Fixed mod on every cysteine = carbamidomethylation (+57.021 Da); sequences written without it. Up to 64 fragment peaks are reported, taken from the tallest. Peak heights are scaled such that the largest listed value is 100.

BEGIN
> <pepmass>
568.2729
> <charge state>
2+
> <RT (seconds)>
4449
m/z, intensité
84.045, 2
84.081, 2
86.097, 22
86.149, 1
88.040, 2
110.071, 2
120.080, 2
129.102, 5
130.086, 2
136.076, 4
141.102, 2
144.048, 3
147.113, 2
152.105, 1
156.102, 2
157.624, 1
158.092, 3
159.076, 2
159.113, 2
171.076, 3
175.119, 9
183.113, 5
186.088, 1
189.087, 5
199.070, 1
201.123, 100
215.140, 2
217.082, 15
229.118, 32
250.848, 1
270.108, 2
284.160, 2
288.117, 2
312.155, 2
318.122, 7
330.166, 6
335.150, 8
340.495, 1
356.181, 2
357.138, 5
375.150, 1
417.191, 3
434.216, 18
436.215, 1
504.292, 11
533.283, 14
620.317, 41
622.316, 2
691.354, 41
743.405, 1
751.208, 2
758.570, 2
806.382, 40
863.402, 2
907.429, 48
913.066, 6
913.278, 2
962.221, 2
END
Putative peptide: DLTDASVVCR (prob. 0.99)
Modifications: only the fixed ones
Theoretical neutral mass: 1134.5339 Da
Error: -2.4 ppm
Intensity explained: 83%
Cleavages seen: 8 of 9
Protein: Galectin-3-binding protein (LGALS3BP, Q08380)
Location: 54-63
Fragment ions: 86.10 L/I immonium, 88.04 a1, 158.09 y1-NH3, 159.08 int AS, 175.12 y1, 189.09 int TD-CO, 199.07 int TD-H2O, 201.12 a2, 215.14 int LT, 217.08 int TD, 229.12 b2, 270.11 int TDA-H2O, 288.12 int TDA, 312.16 b3-H2O, 318.12 y2-NH3, 330.17 b3, 335.15 y2, 375.15 int TDAS, 417.19 y3-NH3, 434.22 y3, 533.28 y4, 620.32 y5, 691.35 y6, 806.38 y7, 907.43 y8

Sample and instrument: This one is from Homo sapiens. Recorded for this sample: strain: SKOV3; material: exosomes from cell culture; health: epithelial ovarian cancer; method: Q Exactive LC-MS/MS. Fragmentation technique: HCD.